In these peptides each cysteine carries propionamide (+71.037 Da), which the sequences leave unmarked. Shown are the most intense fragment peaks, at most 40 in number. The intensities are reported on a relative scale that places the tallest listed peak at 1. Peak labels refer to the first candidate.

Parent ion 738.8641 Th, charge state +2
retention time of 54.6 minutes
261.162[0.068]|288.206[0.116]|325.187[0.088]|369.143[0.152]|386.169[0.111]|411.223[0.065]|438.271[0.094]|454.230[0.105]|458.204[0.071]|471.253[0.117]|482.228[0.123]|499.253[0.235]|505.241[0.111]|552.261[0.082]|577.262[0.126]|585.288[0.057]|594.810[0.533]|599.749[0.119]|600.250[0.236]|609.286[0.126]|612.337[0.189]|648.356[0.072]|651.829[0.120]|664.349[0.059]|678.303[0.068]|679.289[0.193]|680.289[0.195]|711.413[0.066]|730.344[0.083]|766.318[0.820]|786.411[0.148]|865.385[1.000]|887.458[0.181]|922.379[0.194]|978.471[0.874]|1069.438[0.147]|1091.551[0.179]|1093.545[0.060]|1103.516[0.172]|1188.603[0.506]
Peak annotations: y4 (505.241), y5 (679.289), y6 (766.318), y7 (865.385), y8 (978.471), y9 (1091.551), y10 (1188.603), y10^2+ (594.810), y11^2+ (651.829), b4 (386.169), b5 (499.253), b6 (612.337), b7 (711.413), b4-NH3 (369.143), b5-NH3 (482.228), a5 (471.253), precursor-NH3^2+ (730.344), int NPI (325.187), int NPII (438.271)
First choice: SSNPIIVSCGWDK (confident)
Molecular formula: C64H101N17O21S
Calculated mass: 1475.7079 Da
Mass error: +3.9 ppm
Share of listed intensity explained: 69%
Cleavages seen: 8 of 12
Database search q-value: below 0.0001
Source protein: Small ribosomal subunit protein RACK1 (RACK1, P63244)
Location: 160-172
Protein's organism: Homo sapiens
Specificity: one end was not made by the enzyme

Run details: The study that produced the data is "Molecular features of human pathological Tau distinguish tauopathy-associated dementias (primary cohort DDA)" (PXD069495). The sample comes from Homo sapiens. Sample conditions: material: cerebral cortex; clinical group: chronic traumatic encephalopathy; extract: sarkosyl-insoluble fraction. The digest was prepared with trypsin. The measurements were made on timsTOF Pro.